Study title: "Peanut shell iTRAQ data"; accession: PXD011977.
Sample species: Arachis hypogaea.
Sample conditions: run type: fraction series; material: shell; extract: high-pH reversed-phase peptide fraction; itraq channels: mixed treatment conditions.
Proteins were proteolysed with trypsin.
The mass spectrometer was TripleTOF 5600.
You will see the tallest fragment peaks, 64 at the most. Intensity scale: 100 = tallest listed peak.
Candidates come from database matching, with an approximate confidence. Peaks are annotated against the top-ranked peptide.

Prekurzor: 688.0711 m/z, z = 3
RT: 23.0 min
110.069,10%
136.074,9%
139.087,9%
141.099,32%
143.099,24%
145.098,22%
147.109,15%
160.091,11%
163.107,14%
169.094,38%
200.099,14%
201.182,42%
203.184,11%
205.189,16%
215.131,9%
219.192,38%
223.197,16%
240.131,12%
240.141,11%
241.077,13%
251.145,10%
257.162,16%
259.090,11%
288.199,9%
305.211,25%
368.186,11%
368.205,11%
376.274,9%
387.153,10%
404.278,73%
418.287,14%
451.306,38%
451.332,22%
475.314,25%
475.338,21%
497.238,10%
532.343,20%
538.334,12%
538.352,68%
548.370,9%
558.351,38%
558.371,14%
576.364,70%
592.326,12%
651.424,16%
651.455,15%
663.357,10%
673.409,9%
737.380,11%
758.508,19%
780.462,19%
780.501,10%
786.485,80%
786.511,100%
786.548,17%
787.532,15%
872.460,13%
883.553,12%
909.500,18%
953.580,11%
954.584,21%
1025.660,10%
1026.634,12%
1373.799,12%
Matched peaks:
mz,ion
786.511,b5+
404.278,b1+
576.364,b3+
538.352,y2+
558.351,b3-H2O+
451.306,y1+
305.211,cleaved tag
475.314,b2+
954.584,b7+
780.462,y4+
909.500,y5+
651.424,y3+
883.553,b6+
240.131,PAA internal
673.409,b4+
548.370,a3+
Sequences that fit:
* [iTRAQ8plex]-VATPLPAAQEELSK[iTRAQ8plex] | 0.99
Modified residues: an iTRAQ 8-plex tag on the N-terminus and an iTRAQ 8-plex tag on K14 | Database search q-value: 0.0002 | Stretches of unproven order: A8-Q9